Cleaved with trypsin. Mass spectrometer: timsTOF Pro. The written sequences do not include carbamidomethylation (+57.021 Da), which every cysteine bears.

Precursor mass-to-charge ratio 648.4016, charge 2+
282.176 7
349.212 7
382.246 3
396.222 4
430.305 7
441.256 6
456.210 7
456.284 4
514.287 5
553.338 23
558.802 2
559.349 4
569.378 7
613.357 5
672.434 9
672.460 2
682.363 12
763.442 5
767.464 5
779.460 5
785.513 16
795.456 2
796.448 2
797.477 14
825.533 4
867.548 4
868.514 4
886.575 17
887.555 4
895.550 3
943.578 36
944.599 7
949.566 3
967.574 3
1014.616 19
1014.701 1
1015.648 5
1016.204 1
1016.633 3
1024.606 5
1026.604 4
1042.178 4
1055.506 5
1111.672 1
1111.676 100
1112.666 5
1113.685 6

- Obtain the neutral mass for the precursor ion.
  1294.789 Da, the result of (m/z minus 1.00728) times 2.

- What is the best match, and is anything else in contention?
  AIPAGTLIELVAK
P(correct): 99%

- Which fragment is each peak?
  y4 = 430.305, y5 = 559.349, y6 = 672.434, y7 = 785.513, y8 = 886.575, y9 = 943.578, y10 = 1014.616, y11 = 1111.672, b3 = 282.176, PAGTLI internal = 553.338

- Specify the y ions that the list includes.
  y4, y5, y6, y7, y8, y9, y10 and y11.

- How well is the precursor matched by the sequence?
  The calculated m/z is 648.4003, so the error is +2.0 ppm.